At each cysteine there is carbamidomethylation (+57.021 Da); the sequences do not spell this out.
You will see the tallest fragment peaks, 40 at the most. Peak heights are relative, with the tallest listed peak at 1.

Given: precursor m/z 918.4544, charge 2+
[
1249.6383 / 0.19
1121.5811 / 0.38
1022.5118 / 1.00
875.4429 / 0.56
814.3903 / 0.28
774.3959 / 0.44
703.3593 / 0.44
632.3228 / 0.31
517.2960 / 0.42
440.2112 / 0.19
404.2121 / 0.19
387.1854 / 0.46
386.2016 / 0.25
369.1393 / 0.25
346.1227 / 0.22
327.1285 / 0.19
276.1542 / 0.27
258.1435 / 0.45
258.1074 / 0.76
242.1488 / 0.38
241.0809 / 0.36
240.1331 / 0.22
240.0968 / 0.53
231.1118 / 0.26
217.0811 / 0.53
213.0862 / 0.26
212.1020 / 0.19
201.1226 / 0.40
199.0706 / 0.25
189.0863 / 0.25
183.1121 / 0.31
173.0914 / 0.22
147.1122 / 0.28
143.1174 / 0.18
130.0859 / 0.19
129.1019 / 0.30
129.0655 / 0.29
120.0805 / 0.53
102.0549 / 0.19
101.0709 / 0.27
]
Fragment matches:
ion	m/z
y1 +K	147.1122
y2 +E	276.1542
y3 +Q	404.2121
y4 +L	517.2960
y5 +D	632.3228
y6 +A	703.3593
y7 +A	774.3959
y8 +T	875.4429
y9 +F	1022.5118
y10 +V	1121.5811
y11 +Q	1249.6383
b2 +AG	129.0655
b3 +L	242.1488
b8	814.3903
y1-H2O	129.1019
y1-NH3	130.0859
y2-H2O	258.1435
y3-H2O	386.2016
y3-NH3	387.1854
b5-H2O	440.2112
a2	101.0709
int(TA)	173.0914
int(LS-H2O)	183.1121
int(SE-CO)	189.0863
int(SE-H2O)	199.0706
int(LS)	201.1226
int(SE)	217.0811
int(EQ-H2O)	240.0968
int(EQ)	258.1074
int(SEE)	346.1227
E immonium	102.0549
F immonium	120.0805
Suggested sequence: AGLSEEQVFTAADLQEK 99%
Molecular formula: C79H126N20O30
Precursor error: -0.3 ppm
Bonds covered: 13 of 16
From protein: Bm2144 (Bm2144, A0A1P6BIF5)
Position in protein: 173-189
Organism: Brugia malayi
Observed mass: 1834.894 Da

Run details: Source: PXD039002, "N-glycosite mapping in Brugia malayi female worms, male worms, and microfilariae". The material is from Brugia malayi. Experimental condition: material: microfilariae; time: microfilariae; treatment: PNGase F deglycosylation in 18O water; extract: total tryptic peptides (no enrichment). Cleavage enzyme: trypsin. MS2 spectra: HCD, acquired on Q Exactive.